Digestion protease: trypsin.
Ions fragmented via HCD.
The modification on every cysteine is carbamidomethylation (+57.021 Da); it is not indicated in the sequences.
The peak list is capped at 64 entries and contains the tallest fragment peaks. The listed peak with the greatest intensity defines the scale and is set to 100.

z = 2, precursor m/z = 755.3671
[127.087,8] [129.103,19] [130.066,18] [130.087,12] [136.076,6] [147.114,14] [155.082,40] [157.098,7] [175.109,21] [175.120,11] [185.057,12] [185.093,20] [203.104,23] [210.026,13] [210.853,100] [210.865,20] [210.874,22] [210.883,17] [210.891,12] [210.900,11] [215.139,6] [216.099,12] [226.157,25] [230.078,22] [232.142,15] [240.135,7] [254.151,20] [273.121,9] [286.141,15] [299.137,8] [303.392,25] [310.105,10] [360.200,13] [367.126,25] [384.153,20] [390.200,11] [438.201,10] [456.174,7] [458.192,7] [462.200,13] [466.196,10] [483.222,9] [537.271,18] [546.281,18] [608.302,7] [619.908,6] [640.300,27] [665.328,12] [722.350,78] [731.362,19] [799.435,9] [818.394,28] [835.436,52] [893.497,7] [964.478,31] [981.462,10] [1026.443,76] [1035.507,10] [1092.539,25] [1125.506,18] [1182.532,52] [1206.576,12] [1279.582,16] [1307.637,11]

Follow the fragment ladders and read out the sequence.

Converting the precursor at m/z 755.3671 (2+) to neutral mass gives 1508.720 Da.

y series (read from the C-terminus; start 19.018, water plus a proton):
y1 147.114: +128.096 = K
y ion 390.200: +243.086 = a gap that fits D + Q, or E + N, or G + W (order open)
y ion 537.271: +147.071 = F
y ion 608.302: +71.031 = A
y ion 665.328: +57.026 = G
y ion 722.350: +57.022 = G
y ion 835.436: +113.086 = L/I
y ion 964.478: +129.042 = E
y ion 1035.507: +71.029 = A
y ion 1092.539: +57.032 = G
y ion 1206.576: +114.037 = N
y ion 1307.637: +101.061 = T
Step from the last y ion to MH+: 202.09 = a gap that fits A + M, or T + T (order open)

From these steps alone: {202.09}TNGAELGGAF{243.086}K. L = Leu or Ile.

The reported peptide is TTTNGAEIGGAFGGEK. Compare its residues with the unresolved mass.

- TT: calculated 202.095, observed 202.09
- GGE: calculated 243.086, observed 243.086
Whole peptide: calculated 1508.711 Da, measured 1508.720.

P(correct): 0.99
Ions assigned: {"147.11": "y1", "390.20": "y4", "537.27": "y5", "608.30": "y6", "665.33": "y7", "722.35": "y8", "835.44": "y9", "964.48": "y10", "1035.51": "y11", "1092.54": "y12", "1206.58": "y13", "1307.64": "y14", "203.10": "b2", "129.10": "y1-H2O", "130.09": "y1-NH3", "185.09": "b2-H2O", "286.14": "b3-H2O", "458.19": "b5-NH3", "175.11": "a2", "273.12": "internal-TNG"}